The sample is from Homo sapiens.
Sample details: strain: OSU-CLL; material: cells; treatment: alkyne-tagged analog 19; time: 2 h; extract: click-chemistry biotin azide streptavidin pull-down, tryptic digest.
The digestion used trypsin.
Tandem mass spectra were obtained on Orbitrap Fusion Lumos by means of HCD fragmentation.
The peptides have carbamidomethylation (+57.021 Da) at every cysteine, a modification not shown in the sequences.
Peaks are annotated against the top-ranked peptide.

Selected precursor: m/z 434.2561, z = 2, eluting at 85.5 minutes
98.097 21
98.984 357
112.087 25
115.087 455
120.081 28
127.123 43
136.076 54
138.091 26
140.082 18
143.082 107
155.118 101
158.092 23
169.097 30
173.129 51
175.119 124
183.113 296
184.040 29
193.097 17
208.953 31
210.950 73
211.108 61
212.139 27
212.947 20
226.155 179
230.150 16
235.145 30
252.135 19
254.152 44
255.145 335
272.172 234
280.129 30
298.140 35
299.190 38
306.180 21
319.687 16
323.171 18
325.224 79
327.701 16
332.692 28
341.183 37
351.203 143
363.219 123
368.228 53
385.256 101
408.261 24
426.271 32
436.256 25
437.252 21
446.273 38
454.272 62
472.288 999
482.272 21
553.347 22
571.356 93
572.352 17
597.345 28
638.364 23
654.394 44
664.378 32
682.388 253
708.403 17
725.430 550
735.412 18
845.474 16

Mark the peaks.
112.087 -> imm(R-NH3); 158.092 -> y1-NH3; 175.119 -> y1; 183.113 -> a2; 193.097 -> b2-H2O; 211.108 -> b2; 255.145 -> y2-NH3; 272.172 -> y2; 280.129 -> b3-H2O; 298.140 -> b3; 368.228 -> y3-NH3; 385.256 -> y3; 553.347 -> y5-NH3

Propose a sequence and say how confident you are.
[Gln->pyro-Glu]-QVSKGLPR (prob. 0.98)

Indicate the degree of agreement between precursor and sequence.
Since the calculated m/z is 434.2560, the error works out to +0.3 ppm.

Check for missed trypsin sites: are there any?
1, located after K4.

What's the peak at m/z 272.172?
It is y2 at m/z 272.172: the last 2 residues (PR), charge 1+.